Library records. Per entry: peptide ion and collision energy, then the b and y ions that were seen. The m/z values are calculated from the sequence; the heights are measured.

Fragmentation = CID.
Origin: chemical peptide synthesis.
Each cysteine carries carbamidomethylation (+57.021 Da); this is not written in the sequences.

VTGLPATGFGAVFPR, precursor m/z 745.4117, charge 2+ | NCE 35
258.14|20 (b3)
272.17|50 (y2)
371.23|120 (b4)
419.24|100 (y3)
518.31|20 (y4)
539.32|20 (b6)
560.30|400 (y11^2+)
589.35|20 (y5)
616.84|20 (y12^2+)
640.37|20 (b7)
645.35|30 (y13^2+)
646.37|50 (y6)
695.88|10 (y14^2+)
697.39|20 (b8)
793.44|40 (y7)
844.46|20 (b9)
850.46|100 (y8)
901.48|10 (b10)
951.50|60 (y9)
972.51|20 (b11)
1022.54|30 (y10)
1071.58|90 (b12)
1119.59|999 (y11)
1218.65|50 (b13)
1289.70|20 (y13)

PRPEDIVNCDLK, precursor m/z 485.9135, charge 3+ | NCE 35
147.11|20 (y1)
254.16|30 (b2)
260.20|130 (y2)
298.15|300 (b5^2+)
325.15|90 (y5^2+)
354.69|420 (b6^2+)
375.22|370 (y3)
404.22|490 (b7^2+)
431.23|50 (y7^2+)
461.24|90 (b8^2+)
480.26|70 (b4)
535.25|120 (y4)
541.26|20 (b9^2+)
595.28|250 (b5)
598.77|310 (b10^2+)
601.79|50 (y10^2+)
649.30|999 (y5)
655.31|120 (b11^2+)
679.84|20 (y11^2+)
708.37|669 (b6)
748.37|330 (y6)
807.44|70 (b7)
861.45|30 (y7)

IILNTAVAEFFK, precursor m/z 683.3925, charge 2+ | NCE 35
227.18|220 (b2)
294.18|100 (y2)
340.26|90 (b3)
441.25|320 (y3)
454.30|70 (b4)
513.77|50 (y9^2+)
555.35|120 (b5)
570.29|470 (y4)
626.39|180 (b6)
626.85|90 (y11^2+)
641.33|500 (y5)
725.46|100 (b7)
740.40|380 (y6)
796.49|80 (b8)
811.43|390 (y7)
912.48|270 (y8)
925.54|150 (b9)
1026.53|480 (y9)
1072.60|120 (b10)
1139.61|999 (y10)
1219.67|80 (b11)
1252.69|30 (y11)

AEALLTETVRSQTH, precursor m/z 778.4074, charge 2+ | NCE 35
257.12|90 (y2)
272.12|190 (b3)
385.18|220 (y3)
414.72|40 (y7^2+)
472.22|190 (y4)
479.24|20 (y8^2+)
498.29|90 (b5)
529.76|90 (y9^2+)
542.80|50 (b10^2+)
586.31|220 (y10^2+)
599.34|60 (b6)
628.32|460 (y5)
642.85|270 (y11^2+)
650.35|40 (b12^2+)
678.37|639 (y12^2+)
700.87|160 (b13^2+)
727.38|250 (y6)
728.38|160 (b7)
742.89|90 (y13^2+)
828.43|440 (y7)
829.43|230 (b8)
928.50|10 (b9)
957.47|420 (y8)
1058.52|999 (y9)
1084.60|290 (b10)
1171.61|420 (y10)
1284.69|30 (y11)
1299.69|330 (b12)
1355.73|20 (y12)
1400.74|490 (b13)

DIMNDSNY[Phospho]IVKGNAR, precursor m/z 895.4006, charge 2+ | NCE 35
360.16|90 (b3)
417.22|799 (y4)
474.20|20 (b4)
500.75|10 (y8^2+)
545.32|599 (y5)
557.77|30 (y9^2+)
589.23|100 (b5)
601.29|260 (y10^2+)
644.38|539 (y6)
658.80|190 (y11^2+)
676.26|70 (b6)
715.80|579 (b12^2+)
757.47|380 (y7)
772.83|270 (b13^2+)
781.35|929 (y13^2+)
790.30|20 (b7)
808.34|20 (b14^2+)
837.89|999 (y14^2+)
1000.50|190 (y8)
1033.33|160 (b8)
1114.54|160 (y9)
1146.42|150 (b9)
1201.57|569 (y10)
1245.49|100 (b10)
1316.60|170 (y11)
1373.58|20 (b11)
1430.60|90 (b12)
1544.65|70 (b13)
1561.68|30 (y13)
1615.68|40 (b14)